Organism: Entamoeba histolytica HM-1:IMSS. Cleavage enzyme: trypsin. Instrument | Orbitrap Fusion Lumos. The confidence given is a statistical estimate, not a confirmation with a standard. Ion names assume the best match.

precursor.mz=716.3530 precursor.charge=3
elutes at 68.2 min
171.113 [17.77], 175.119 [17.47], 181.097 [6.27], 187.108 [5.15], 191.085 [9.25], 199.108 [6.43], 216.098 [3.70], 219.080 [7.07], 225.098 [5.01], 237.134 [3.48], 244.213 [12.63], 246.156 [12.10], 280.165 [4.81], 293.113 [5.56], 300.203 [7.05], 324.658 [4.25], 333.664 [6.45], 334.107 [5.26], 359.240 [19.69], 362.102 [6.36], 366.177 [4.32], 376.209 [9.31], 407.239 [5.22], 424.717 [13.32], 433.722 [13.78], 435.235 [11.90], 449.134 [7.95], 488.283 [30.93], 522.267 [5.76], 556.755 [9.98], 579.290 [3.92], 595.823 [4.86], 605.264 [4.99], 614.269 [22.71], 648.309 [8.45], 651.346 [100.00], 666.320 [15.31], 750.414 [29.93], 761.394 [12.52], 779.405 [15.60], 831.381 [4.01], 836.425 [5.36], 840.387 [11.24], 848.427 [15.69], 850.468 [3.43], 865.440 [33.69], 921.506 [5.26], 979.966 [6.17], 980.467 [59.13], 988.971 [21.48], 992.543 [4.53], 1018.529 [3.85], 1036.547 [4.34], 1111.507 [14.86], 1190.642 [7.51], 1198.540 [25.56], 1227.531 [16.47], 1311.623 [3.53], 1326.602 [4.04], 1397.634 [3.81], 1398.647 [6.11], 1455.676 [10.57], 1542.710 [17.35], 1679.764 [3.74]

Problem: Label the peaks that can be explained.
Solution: 171.113 [b2], 175.119 [y1], 181.097 [int PT-H2O], 191.085 [int SM-CO], 199.108 [int PT], 219.080 [int SM], 225.098 [int HS], 237.134 [int VH], 246.156 [y2], 293.113 [int YE], 334.107 [int SMD], 359.240 [y3], 362.102 [int MDD], 435.235 [int PTVH], 449.134 [int SMDD], 488.283 [y4], 522.267 [int PTVHS], 579.290 [int PTVHSG], 651.346 [y5], 750.414 [y6], 831.381 [y15-H2O²⁺], 836.425 [b9], 840.387 [y15²⁺], 865.440 [y7], 979.966 [y18-H2O²⁺], 980.467 [y8], 988.971 [y18²⁺], 1018.529 [b11-H2O], 1036.547 [b11], 1111.507 [y9], 1198.540 [y10], 1311.623 [y11], 1397.634 [b14], 1398.647 [y12], 1455.676 [y13], 1542.710 [y14], 1679.764 [y15]

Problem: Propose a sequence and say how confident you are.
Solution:
1. GIPTVHSGSISMDDVYEIAR, probability 0.99

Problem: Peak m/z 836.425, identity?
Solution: It is b9 at m/z 836.425: the first 9 residues (GIPTVHSGS), charge 1+.

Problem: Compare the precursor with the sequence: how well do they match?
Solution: With a calculated m/z of 716.3528, the error comes to +0.3 ppm.

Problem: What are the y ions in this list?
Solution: y1, y2, y3, y4, y5, y6, y7, y8, y9, y10, y11, y12, y13, y14, y15 and y18.